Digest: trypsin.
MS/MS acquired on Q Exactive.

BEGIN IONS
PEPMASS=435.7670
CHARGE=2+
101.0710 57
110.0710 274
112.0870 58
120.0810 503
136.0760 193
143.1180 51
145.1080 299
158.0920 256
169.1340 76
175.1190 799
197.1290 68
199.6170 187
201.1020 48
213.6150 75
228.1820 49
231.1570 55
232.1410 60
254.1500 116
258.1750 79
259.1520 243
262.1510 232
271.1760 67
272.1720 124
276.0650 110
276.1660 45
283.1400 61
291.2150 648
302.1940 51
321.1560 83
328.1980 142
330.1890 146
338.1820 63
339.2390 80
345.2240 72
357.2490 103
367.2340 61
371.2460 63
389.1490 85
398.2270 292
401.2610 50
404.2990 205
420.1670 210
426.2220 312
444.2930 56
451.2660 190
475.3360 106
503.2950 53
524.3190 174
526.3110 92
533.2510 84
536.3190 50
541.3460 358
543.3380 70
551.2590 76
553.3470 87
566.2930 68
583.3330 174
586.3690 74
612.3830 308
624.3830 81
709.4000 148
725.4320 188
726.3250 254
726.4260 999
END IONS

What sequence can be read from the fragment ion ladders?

The precursor ion at m/z 435.7670 carries charge 2+, so its neutral mass is 869.519 Da.

y ions: C-terminus first, starting mass water plus a proton (19.018):
y1 175.1190: +156.1012 = R
y3 345.2240: +170.1050 = possibly A + V, or G + L/I
y4 444.2930: +99.0690 = V
y5 541.3460: +97.0530 = P
y6 612.3830: +71.0370 = A
The whole peptide (MH+) lies 258.14 above the last y ion, matching N with the terminal +144.10

b series, reading in from the N-terminus, initial value a proton (1.007):
b1 259.1520: +258.1447 = N with the terminal +144.10
b2 330.1890: +71.0370 = A
b4 526.3110: +196.1220 = possibly P + V
b5 583.3330: +57.0220 = G
Last b ion to whole peptide (MH+, less water): 269.18 = possibly L/I + R

Joining the ladders at b 583.3330 and y 175.1190: 113.08 = L/I

The peptide comes out as [iTRAQ4plex]-NAPVGIR, calculated mass 869.520 Da. Telling L from I takes more than these masses.

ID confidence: 99%
Fragment assignments: 175.1190 [y1], 345.2240 [y3], 444.2930 [y4], 541.3460 [y5], 271.1760 [y5^2+], 612.3830 [y6], 259.1520 [b1], 330.1890 [b2], 526.3110 [b4], 583.3330 [b5], 158.0920 [y1-NH3], 328.1980 [y3-NH3], 524.3190 [y5-NH3], 231.1570 [a1], 302.1940 [a2], 254.1500 [int. PVG], 367.2340 [int. PVGI], 112.0870 [Imm-R-NH3], 145.1080 [tag ion]